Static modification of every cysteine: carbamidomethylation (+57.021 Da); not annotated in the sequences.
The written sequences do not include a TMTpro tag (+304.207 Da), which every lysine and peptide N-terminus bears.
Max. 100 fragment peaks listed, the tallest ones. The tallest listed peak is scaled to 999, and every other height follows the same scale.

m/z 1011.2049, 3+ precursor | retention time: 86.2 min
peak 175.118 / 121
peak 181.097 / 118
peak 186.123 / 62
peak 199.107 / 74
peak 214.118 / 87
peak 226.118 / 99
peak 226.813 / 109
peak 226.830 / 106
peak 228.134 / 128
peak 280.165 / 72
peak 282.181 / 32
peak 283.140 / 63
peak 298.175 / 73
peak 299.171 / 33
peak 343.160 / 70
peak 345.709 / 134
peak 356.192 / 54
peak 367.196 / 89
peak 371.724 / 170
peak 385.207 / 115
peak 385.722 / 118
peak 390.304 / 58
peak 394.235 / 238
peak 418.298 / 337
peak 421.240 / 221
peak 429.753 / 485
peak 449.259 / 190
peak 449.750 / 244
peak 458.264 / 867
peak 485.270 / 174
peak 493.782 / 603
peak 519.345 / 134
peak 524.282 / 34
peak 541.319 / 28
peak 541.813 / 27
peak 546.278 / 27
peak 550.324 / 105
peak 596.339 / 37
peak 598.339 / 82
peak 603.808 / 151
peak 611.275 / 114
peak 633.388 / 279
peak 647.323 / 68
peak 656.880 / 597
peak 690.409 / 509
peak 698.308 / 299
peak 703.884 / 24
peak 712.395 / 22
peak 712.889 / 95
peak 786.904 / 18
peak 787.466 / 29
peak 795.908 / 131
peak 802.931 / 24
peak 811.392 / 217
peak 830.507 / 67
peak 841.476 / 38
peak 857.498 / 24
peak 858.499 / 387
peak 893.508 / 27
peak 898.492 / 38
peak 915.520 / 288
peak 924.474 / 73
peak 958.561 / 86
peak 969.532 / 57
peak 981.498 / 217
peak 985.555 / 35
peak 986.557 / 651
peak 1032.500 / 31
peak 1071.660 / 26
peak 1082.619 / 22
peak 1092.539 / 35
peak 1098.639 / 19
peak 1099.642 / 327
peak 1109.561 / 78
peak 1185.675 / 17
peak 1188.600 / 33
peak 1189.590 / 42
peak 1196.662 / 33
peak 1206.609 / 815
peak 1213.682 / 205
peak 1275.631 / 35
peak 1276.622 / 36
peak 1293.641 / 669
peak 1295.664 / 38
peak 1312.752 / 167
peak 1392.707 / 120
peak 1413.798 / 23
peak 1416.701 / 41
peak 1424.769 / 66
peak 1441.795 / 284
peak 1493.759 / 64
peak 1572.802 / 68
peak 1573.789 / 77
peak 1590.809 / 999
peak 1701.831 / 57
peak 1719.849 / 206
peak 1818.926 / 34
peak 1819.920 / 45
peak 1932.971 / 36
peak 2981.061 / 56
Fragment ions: y1 +R at 175.118; y5 at 611.275; y6 +S at 698.308; y7 +L at 811.392; y8 +L at 924.474; y9 +G at 981.498; y10 +Q at 1109.561; y11 +P at 1206.609; y11++ at 603.808; y12 +S at 1293.641; y12++ at 647.323; y13 +V at 1392.707; y14 +T at 1493.759; y15 +P at 1590.809; y15++ at 795.908; y16 +E at 1719.849; y17 +V at 1818.926; y18 +N at 1932.971; b1 +I at 418.298; b2 +T at 519.345; b3 +N at 633.388; b4 +G at 690.409; b5 +P at 787.466; b6 +A at 858.499; b7 +G at 915.520; b8 +A at 986.557; b9 +L at 1099.642; b10 +N at 1213.682; b11 +V at 1312.752; b12 +E at 1441.795; y10-NH3 at 1092.539; y10-H2O++ at 546.278; y11-H2O at 1188.600; y11-NH3 at 1189.590; y12-H2O at 1275.631; y12-NH3 at 1276.622; y15-H2O at 1572.802; y15-NH3 at 1573.789; y15-H2O++ at 786.904; y16-H2O at 1701.831; b6-NH3 at 841.476; b7-NH3 at 898.492; b8-NH3 at 969.532; b9-NH3 at 1082.619; b10-NH3 at 1196.662; b12-NH3 at 1424.769; a1 at 390.304; a6 at 830.507; a8 at 958.561; a12 at 1413.798; int PT-H2O at 181.097; int NV-CO at 186.123; int PT at 199.107; int NV at 214.118; int PQ at 226.118; int LN at 228.134; int PTV-H2O at 280.165; int PQG at 283.140; int PTV at 298.175; int ALN at 299.171; int NVE at 343.160; int GALN at 356.192; int PTVS at 385.207; int PAGALN at 524.282; int PQGLLS at 596.339; y17 isotope at 1819.920
Assignment: ITNGPAGALNVEPTVSPQGLLSFSSDR
Confidence: secure
Alternatives: none
Modifications: only the fixed ones
Theoretical neutral mass: 3030.5947 Da
Error: -0.6 ppm
Cleavages seen: 23 of 26
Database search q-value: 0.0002
Stretches of unproven order: F23-D26

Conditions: The sample was sourced from Bdellovibrio bacteriovorus HD100. The sample: strain: HD100 and K-12 MG1655; material: cell pellet; genotype: wild type; medium: Ca/HEPES buffer. Enzymatic digestion was performed using trypsin. Instrument of acquisition: Orbitrap Fusion Lumos.